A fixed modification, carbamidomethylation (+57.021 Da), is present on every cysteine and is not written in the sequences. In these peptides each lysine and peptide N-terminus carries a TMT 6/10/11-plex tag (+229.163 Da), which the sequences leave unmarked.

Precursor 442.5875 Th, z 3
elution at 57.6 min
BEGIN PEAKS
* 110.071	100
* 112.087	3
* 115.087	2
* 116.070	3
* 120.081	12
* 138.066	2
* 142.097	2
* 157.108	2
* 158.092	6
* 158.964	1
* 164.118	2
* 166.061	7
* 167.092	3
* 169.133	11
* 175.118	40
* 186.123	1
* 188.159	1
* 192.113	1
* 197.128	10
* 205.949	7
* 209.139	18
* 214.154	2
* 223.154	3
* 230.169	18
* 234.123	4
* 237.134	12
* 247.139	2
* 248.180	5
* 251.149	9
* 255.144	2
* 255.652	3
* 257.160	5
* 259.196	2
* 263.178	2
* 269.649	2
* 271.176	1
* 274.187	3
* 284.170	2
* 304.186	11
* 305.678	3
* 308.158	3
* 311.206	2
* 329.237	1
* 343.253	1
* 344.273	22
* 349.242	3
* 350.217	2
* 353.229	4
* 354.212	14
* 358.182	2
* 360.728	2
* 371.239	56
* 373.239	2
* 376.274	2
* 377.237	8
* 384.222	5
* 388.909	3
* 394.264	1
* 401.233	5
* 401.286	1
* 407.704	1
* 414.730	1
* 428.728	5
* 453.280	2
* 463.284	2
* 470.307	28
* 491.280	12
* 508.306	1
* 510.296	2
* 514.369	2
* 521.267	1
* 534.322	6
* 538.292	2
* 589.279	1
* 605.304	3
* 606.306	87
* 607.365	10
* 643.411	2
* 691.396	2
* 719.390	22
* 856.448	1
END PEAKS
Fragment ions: 175.12 [y1] | 274.19 [y2] | 371.24 [y3] | 186.12 [y3 2+] | 470.31 [y4] | 607.37 [y5] | 304.19 [y5 2+] | 360.73 [y6 2+] | 377.24 [b1] | 491.28 [b2] | 606.31 [b3] | 719.39 [b4] | 856.45 [b5] | 428.73 [b5 2+] | 157.11 [y1-H2O] | 158.09 [y1-NH3] | 257.16 [y2-NH3] | 353.23 [y3-H2O] | 354.21 [y3-NH3] | 453.28 [y4-NH3] | 589.28 [b3-NH3] | 349.24 [a1] | 463.28 [a2] | 691.40 [a4] | 169.13 [VP-CO internal] | 197.13 [VP internal] | 209.14 [HV-CO internal] | 223.15 [IH-CO internal] | 237.13 [HV internal] | 251.15 [IH internal] | 350.22 [IHV internal] | 110.07 [immonium H] | 112.09 [immonium R-NH3] | 120.08 [immonium F] | 230.17 [intact tag]
Candidate peptides:
#1 FNDIHVPVR (prob. 0.99)
Molecular formula: C58[13C]4H97N16[15N]O15; Calculated mass: 1324.7455 Da; Share of listed intensity explained: 80%; Backbone bonds with an ion: 8 of 8

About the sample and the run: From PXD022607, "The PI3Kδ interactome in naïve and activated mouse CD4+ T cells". The sample originates from Mus musculus. Recorded for this sample: material: CD4+ T cell blasts; extract: streptavidin affinity purification; mixed: p110δ-AviTag vs control pull-down, unstimulated vs TCR-stimulated. Protein cleavage by trypsin. Spectra were acquired by HCD fragmentation; the instrument was Q Exactive Plus.